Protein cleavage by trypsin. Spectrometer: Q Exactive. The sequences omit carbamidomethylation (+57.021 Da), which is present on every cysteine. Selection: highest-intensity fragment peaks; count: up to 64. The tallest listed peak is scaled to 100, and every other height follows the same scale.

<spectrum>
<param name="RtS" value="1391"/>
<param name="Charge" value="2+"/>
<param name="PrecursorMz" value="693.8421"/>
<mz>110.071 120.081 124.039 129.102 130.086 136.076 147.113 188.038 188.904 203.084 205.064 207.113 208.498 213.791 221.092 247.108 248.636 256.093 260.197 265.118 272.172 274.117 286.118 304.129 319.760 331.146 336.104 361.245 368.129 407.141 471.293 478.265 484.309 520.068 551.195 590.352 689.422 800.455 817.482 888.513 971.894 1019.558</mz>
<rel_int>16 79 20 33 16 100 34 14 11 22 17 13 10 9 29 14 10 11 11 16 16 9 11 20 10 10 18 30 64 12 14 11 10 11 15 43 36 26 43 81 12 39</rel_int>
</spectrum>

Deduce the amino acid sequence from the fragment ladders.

With m/z 693.8421 and charge 2+, the precursor has a neutral mass of 1385.670 Da.

y fragments, read from the C-terminus, starting with one water and one proton (19.018):
y1 147.113: +128.095 = K
y2 260.197: +113.084 = L/I
y3 361.245: +101.048 = T
y5 590.352: +229.107 = perhaps Q + T (order unknown)
y6 689.422: +99.070 = V
y7 817.482: +128.060 = Q
y8 888.513: +71.031 = A
y9 1019.558: +131.045 = M
Going from the last y ion to the whole peptide (MH+): 367.12 = a stretch of undetermined residues

Starting from a proton (1.007), the b series reads from the N-terminus:
b2 221.092: +220.085 = perhaps G + Y (order unknown)
b3 368.129: +147.037 = M(+15.99)

What the steps support is (220.085 Da)M(ox)MAQV(229.107 Da)TLK; they leave the rest open. Each L may be isoleucine.

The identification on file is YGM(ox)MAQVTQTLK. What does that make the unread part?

220.085 Da is YG, whose residues add up to 220.085.
229.107 Da is TQ, whose residues add up to 229.106.
The whole peptide comes to 1385.668 Da, against 1385.670 measured.

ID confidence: 0.99
Assigned peaks: 129.10 (y1-H2O), 130.09 (y1-NH3), 136.08 (immonium Y), 147.11 (y1), 203.08 (b2-H2O), 205.06 (internal GM(ox)), 221.09 (b2), 260.20 (y2), 304.13 (b3-CH4SO), 331.15 (internal MAQ), 336.10 (internal GM(ox)M), 361.25 (y3), 368.13 (b3), 407.14 (internal GM(ox)MA), 471.29 (y4-H2O), 590.35 (y5), 689.42 (y6), 800.46 (y7-NH3), 817.48 (y7), 888.51 (y8), 1019.56 (y9)